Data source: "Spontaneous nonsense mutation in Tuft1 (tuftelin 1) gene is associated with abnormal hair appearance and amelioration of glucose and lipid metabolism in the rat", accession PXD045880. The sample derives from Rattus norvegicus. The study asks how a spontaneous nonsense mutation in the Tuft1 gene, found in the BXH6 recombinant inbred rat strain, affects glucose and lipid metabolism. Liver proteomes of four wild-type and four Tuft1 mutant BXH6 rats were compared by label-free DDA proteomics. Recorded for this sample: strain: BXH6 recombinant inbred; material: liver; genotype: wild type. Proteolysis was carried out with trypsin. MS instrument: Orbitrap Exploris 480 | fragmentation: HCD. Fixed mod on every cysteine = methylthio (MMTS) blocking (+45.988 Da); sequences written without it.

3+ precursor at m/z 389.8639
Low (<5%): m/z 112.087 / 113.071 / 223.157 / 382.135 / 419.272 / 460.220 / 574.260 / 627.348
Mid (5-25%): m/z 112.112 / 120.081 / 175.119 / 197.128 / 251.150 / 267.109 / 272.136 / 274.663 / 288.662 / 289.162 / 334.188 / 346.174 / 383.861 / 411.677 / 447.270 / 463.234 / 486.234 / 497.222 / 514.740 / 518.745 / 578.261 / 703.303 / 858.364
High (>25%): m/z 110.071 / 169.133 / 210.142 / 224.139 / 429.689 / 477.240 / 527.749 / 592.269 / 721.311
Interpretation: LWIYDTSNR (prob. 98%)
Modified residues: none | Elemental formula: C53H78N14O16 | Backbone bonds with an ion: 5 of 8 | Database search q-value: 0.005
Fragment annotation:
592.27  y5
477.24  y4
527.75  y8^2
289.16  y2
175.12  y1
518.75  y8-18^2
383.86  p-18^3
578.26  internal WIYD
463.23  internal WIY
272.14  y2-17
112.09  immonium R-17
460.22  y4-17
574.26  y5-18